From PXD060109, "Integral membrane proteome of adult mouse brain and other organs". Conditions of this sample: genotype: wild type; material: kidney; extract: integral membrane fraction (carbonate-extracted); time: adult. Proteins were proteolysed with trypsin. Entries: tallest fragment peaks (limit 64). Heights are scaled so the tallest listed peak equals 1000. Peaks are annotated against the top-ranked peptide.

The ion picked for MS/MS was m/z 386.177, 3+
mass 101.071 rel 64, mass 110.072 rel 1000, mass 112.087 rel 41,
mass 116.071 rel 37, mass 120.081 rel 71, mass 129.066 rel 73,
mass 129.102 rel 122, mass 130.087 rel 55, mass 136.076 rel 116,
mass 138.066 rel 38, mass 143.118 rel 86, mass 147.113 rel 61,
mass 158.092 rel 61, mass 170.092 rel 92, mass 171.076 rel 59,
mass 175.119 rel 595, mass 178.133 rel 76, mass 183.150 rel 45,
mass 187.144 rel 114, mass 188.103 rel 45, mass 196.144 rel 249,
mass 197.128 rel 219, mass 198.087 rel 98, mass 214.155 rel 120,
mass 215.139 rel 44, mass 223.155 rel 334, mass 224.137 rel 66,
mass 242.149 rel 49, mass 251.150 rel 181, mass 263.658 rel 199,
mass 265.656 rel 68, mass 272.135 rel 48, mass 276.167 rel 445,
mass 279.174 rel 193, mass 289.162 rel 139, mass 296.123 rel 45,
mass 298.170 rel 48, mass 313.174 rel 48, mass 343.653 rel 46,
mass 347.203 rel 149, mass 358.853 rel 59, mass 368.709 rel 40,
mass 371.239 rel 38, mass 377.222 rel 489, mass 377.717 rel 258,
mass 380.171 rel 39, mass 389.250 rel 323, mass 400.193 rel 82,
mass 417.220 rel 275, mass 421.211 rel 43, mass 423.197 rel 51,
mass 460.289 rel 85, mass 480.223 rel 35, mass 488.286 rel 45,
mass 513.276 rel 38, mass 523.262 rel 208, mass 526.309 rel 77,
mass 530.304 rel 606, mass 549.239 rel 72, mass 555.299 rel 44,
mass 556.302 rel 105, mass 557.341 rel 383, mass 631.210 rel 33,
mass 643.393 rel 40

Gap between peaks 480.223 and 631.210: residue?
The observed gap, 150.987, agrees with the residue mass of cysteine (C) with trioxidation, 150.994.

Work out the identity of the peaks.
110.072 → immonium H
175.119 → y1
276.167 → y2
223.155 → a2
389.250 → y3
263.658 → y4^2+
251.150 → b2
526.309 → y4
158.092 → y1-NH3
423.197 → b4
112.087 → immonium R-NH3
380.171 → p-H2O^3+
371.239 → y3-H2O
480.223 → b5
631.210 → b6

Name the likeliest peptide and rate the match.
HIGDGC[Trioxidation]HLTR
P(correct): 0.90

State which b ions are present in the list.
b2, b4, b5 and b6.

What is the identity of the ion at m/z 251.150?
m/z 251.150 represents b2, namely the first 2 residues (HI), charge 1+.